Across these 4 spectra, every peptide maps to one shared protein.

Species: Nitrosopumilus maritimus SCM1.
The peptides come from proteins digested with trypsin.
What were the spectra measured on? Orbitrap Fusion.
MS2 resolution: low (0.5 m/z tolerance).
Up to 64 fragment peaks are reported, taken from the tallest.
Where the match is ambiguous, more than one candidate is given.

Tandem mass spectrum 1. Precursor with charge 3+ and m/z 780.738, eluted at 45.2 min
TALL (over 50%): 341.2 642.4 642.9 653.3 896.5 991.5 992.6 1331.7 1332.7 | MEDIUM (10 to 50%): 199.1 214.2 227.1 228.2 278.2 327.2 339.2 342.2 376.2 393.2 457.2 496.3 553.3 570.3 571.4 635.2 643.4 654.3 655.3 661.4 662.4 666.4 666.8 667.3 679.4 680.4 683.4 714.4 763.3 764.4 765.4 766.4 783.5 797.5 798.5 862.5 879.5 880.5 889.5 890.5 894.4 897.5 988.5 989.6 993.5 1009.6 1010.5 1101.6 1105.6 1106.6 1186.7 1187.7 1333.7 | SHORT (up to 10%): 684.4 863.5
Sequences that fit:
#1 LDNNLINVIPENPLQPYDMK	99%
Annotation: 278.2 is y2 | 327.2 is y5(2+) | 376.2 is y3-NH3 | 393.2 is y3 | 457.2 is b4 | 496.3 is y8(2+) | 553.3 is b5-NH3 or y9(2+) | 570.3 is b5 | 571.4 is b5 M+1 | 653.3 is y5 | 654.3 is y5 M+1 | 683.4 is b6 | 764.4 is y6-NH3 | 765.4 is y6-NH3 M+1 | 797.5 is b7 | 798.5 is b7 M+1 | 879.5 is b8-NH3 | 880.5 is b8-NH3 M+1 | 894.4 is y7 | 896.5 is b8 | 897.5 is b8 M+1 | 991.5 is y8 | 1009.6 is b9 | 1010.5 is b9 M+1 | 1105.6 is y9 | 1331.7 is y11 | 1332.7 is y11 M+1

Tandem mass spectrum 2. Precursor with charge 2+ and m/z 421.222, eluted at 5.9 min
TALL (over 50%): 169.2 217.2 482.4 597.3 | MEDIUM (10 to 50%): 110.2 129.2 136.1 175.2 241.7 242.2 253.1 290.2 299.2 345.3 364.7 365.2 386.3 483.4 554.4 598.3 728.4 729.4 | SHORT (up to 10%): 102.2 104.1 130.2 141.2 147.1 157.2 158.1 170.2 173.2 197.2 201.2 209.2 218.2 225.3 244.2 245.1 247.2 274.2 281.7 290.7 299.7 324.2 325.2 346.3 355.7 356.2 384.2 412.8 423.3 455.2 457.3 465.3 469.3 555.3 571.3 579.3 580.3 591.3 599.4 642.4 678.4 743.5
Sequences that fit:
#1 LMDHAVR	99%
Annotation: 104.1 is immonium M | 110.2 is immonium H | 157.2 is y1-H2O | 158.1 is y1-NH3 | 175.2 is y1 | 217.2 is a2 | 241.7 is y4(2+) | 245.1 is b2 | 274.2 is y2 | 299.2 is y5(2+) | 345.3 is y3 | 364.7 is y6(2+) | 465.3 is y4-NH3 | 469.3 is a4 | 482.4 is y4 | 483.4 is y4 M+1 | 579.3 is y5-H2O | 580.3 is y5-NH3 | 597.3 is y5 | 598.3 is y5 M+1 | 728.4 is y6 | 729.4 is y6 M+1

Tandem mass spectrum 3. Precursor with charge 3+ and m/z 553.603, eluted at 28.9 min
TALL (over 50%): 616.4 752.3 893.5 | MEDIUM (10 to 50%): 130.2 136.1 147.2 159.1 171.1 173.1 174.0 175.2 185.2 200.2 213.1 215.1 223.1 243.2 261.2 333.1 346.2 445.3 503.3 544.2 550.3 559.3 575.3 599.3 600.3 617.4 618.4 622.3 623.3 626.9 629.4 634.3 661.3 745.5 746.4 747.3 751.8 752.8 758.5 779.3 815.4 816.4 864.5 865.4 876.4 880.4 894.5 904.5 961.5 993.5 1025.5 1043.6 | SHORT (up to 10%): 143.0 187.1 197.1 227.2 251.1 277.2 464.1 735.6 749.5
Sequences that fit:
#1 FFTDGVVGGYGNVNGR	99%
Annotation: 136.1 is immonium Y | 175.2 is y1 | 277.2 is b2-H2O | 346.2 is y3 | 445.3 is y4 | 559.3 is y5 | 616.4 is y6 | 779.3 is y7 | 876.4 is y9-NH3 | 880.4 is b9 | 893.5 is y9 | 894.5 is y9 M+1 | 1043.6 is b10

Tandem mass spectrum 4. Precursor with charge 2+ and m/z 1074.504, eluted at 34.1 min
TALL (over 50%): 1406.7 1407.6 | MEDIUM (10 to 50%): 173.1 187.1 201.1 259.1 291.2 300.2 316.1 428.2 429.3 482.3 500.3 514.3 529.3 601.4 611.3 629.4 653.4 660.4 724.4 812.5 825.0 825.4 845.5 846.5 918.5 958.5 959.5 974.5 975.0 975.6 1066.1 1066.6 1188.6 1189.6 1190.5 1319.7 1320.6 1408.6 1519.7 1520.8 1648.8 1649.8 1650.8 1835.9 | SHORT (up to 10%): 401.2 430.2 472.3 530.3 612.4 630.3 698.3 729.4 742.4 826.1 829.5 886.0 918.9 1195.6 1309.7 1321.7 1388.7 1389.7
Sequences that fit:
#1 TVLGEEISMDDLGGAMTHGSK	99%
Annotation: 173.1 is a2 | 201.1 is b2 | 291.2 is y3 | 428.2 is y4 | 472.3 is a5 | 482.3 is b5-H2O | 500.3 is b5 | 529.3 is y5 | 601.4 is a6 | 611.3 is b6-H2O | 612.4 is b6-H2O M+1 | 629.4 is b6 | 630.3 is b6 M+1 | 660.4 is y6 | 724.4 is b7-H2O | 742.4 is b7 | 812.5 is b8-NH3 | 825.0 is y16(2+) | 829.5 is b8 | 845.5 is y9 | 846.5 is y9 M+1 | 958.5 is y10 | 974.5 is y19(2+) | 1188.6 is y12 | 1189.6 is y12 M+1 | 1319.7 is y13 | 1320.6 is y13 M+1 | 1388.7 is y14-H2O | 1406.7 is y14 | 1407.6 is y14 M+1 | 1519.7 is y15 | 1520.8 is y15 M+1 | 1648.8 is y16

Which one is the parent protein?
Carboxyl transferase (Nmar_0272, A9A340).

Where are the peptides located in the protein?
FFTDGVVGGYGNVNGR (70-85), LMDHAVR (112-118), TVLGEEISMDDLGGAMTHGSK (201-221), LDNNLINVIPENPLQPYDMK (266-285).

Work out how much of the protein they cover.
The peptides include 64 of the 515 residues of the protein (12%).